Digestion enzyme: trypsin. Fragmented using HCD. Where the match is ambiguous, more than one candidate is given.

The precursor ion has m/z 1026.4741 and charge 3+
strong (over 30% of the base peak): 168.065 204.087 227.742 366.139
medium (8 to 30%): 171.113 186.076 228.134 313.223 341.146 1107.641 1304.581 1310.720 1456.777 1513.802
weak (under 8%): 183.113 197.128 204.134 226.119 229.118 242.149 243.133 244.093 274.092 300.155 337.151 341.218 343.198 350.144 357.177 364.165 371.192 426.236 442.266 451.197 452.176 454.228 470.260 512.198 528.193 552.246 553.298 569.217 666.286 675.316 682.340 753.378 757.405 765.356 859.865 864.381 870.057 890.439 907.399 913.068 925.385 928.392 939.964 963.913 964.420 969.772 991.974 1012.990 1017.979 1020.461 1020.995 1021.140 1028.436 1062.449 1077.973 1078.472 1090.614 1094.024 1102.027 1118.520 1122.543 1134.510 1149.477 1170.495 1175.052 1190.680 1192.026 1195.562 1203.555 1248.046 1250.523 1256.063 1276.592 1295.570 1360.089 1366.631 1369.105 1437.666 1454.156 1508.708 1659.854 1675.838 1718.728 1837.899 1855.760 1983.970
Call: VAGLEPQDLVEAHGTFYTSHC[Carbamidomethyl]VNTSC[Carbamidomethyl]GK
ID confidence: confident, 99%
Modified residues: carbamidomethylation on C21 and carbamidomethylation on C26
Molecular formula: C131H201N37O45S2
Precursor mass error: -0.5 ppm
Explained intensity: 32%
Cleavages seen: 22 of 27
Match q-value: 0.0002
Measured neutral mass: 3076.400 Da
Fragment annotation:
204.134: y2
364.165: y3
451.197: y4
552.246: y5
666.286: y6
765.356: y7
925.385: y8
1062.449: y9
1149.477: y10
1250.523: y11
1718.728: y15
859.865: y15^2+
928.392: y16^2+
963.913: y17^2+
1028.436: y18^2+
1077.973: y19^2+
1134.510: y20^2+
1192.026: y21^2+
1256.063: y22^2+
1304.581: y23^2+
1369.105: y24^2+
1454.156: y26^2+
969.772: y26^3+
171.113: b2
228.134: b3
341.218: b4
470.260: b5
1295.570: y23-H2O^2+
1360.089: y24-H2O^2+
313.223: a4
442.266: a5
242.149: internal-AGL
300.155: internal-GLE
341.146: internal-PQD
357.177: internal-QDL
371.192: internal-AGLE
454.228: internal-PQDL
553.298: internal-PQDLV
682.340: internal-PQDLVE
964.420: y17^2+ iso1
1078.472: y19^2+ iso1